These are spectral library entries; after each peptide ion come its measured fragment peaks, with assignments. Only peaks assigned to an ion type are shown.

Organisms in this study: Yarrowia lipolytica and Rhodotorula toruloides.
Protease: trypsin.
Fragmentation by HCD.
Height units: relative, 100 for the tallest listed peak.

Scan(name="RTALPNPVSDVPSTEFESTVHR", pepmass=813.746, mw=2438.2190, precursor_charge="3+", data=[(175.118, 3, "y1+"), (203.066, 1, "int. SD"), (212.103, 1, "int. PN"), (312.177, 2, "y2+"), (327.188, 3, "b6++"), (375.715, 13, "b7++"), (399.186, 6, "int. PVSD"), (415.182, 3, "int. PSTE"), (425.250, 14, "b8++"), (438.222, 2, "y7++"), (442.277, 10, "b4+"), (459.761, 1, "b9-H2O++"), (468.766, 5, "b9++"), (498.253, 2, "int. PVSDV"), (512.290, 2, "y4+"), (517.276, 5, "b10-H2O++"), (517.766, 2, "b10-NH3++"), (526.281, 8, "b10++"), (544.262, 2, "y9-H2O++"), (553.269, 3, "y9++"), (575.814, 4, "b11++"), (596.786, 2, "y10++"), (599.324, 7, "y5+"), (610.283, 3, "int. PNPVSD"), (636.309, 4, "y11-H2O++"), (645.309, 45, "y11++"), (653.372, 50, "b6+"), (694.843, 4, "y12++"), (728.367, 7, "y6+"), (807.740, 2, "p-H2O+++"), (849.493, 8, "b8+"), (875.435, 11, "y7+"), (893.930, 3, "y16++"), (936.530, 3, "b9+"), (1004.480, 7, "y8+"), (1051.551, 56, "b10+"), (1105.523, 7, "y9+"), (1150.619, 38, "b11+"), (1192.557, 10, "y10+"), (1271.599, 5, "y11-H2O+"), (1289.611, 100, "y11+"), (1334.698, 2, "b13+"), (1388.689, 3, "y12+"), (1590.736, 11, "y14+")])
Probability: 0.99

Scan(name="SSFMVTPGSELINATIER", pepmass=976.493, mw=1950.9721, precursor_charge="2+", data=[(120.079, 5, "F immonium"), (175.118, 1, "y1+"), (201.123, 2, "int. VT"), (251.120, 1, "int. FM-CO"), (279.115, 2, "int. FM"), (304.128, 12, "b3-H2O+"), (322.138, 13, "b3+"), (332.163, 2, "int. MVT"), (366.146, 2, "int. SFM"), (417.239, 1, "y3+"), (425.184, 2, "a4+"), (435.169, 3, "b4-H2O+"), (453.178, 8, "b4+"), (518.286, 1, "y4+"), (524.252, 2, "a5+"), (534.235, 4, "b5-H2O+"), (552.248, 6, "b5+"), (589.329, 1, "y5+"), (635.286, 4, "b6-H2O+"), (650.348, 11, "y12++"), (653.294, 5, "b6+"), (700.872, 9, "y13++"), (703.373, 5, "y6+"), (741.410, 1, "y14-H2O++"), (816.459, 4, "y7+"), (929.540, 3, "y8+"), (967.499, 2, "p-H2O++"), (1058.587, 3, "y9+"), (1145.620, 2, "y10+"), (1202.632, 6, "y11+"), (1281.669, 1, "y12-H2O+"), (1299.691, 100, "y12+"), (1400.739, 40, "y13+"), (1499.803, 9, "y14+"), (1630.847, 1, "y15+")])
Probability: 0.99

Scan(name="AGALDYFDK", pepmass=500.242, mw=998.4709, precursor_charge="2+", data=[(129.066, 30, "b2+"), (129.102, 4, "y1-H2O+"), (130.086, 4, "y1-NH3+"), (136.075, 5, "Y immonium"), (147.112, 9, "y1+"), (157.133, 22, "int. AL-CO"), (185.128, 21, "int. AL"), (200.103, 35, "b3+"), (242.150, 3, "int. GAL"), (251.103, 2, "int. DY-CO"), (262.140, 15, "y2+"), (279.098, 3, "int. DY"), (285.193, 13, "a4+"), (300.155, 3, "int. ALD"), (313.188, 5, "b4+"), (400.695, 10, "y6++"), (409.208, 13, "y3+"), (436.214, 5, "y7++"), (491.235, 2, "p-H2O++"), (572.272, 32, "y4+"), (669.284, 3, "y5-H2O+"), (687.299, 100, "y5+"), (800.382, 75, "y6+"), (871.419, 45, "y7+"), (928.440, 61, "y8+")])
Probability: 0.99

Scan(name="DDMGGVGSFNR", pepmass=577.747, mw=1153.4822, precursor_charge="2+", data=[(120.080, 3, "F immonium"), (175.118, 6, "y1+"), (189.068, 3, "int. MG"), (203.065, 7, "a2+"), (219.078, 3, "int. DM-CO"), (231.060, 17, "b2+"), (246.089, 5, "int. MGG"), (247.073, 1, "int. DM"), (272.134, 2, "y2-NH3+"), (289.161, 3, "y2+"), (344.090, 3, "b3-H2O+"), (345.157, 3, "int. MGGV"), (361.117, 1, "int. DMGG"), (362.101, 5, "b3+"), (401.111, 1, "b4-H2O+"), (419.122, 4, "b4+"), (436.229, 6, "y3+"), (458.132, 5, "b5-H2O+"), (462.720, 5, "y9++"), (476.143, 11, "b5+"), (523.261, 12, "y4+"), (547.216, 5, "a6+"), (557.206, 1, "b6-H2O+"), (562.271, 3, "y5-H2O+"), (563.257, 3, "y5-NH3+"), (568.742, 4, "p-H2O++"), (575.210, 5, "b6+"), (580.282, 100, "y5+"), (679.350, 18, "y6+"), (719.350, 2, "y7-NH3+"), (736.372, 37, "y7+"), (775.387, 3, "y8-H2O+"), (776.367, 3, "y8-NH3+"), (793.393, 95, "y8+"), (924.434, 14, "y9+")])
Probability: 0.99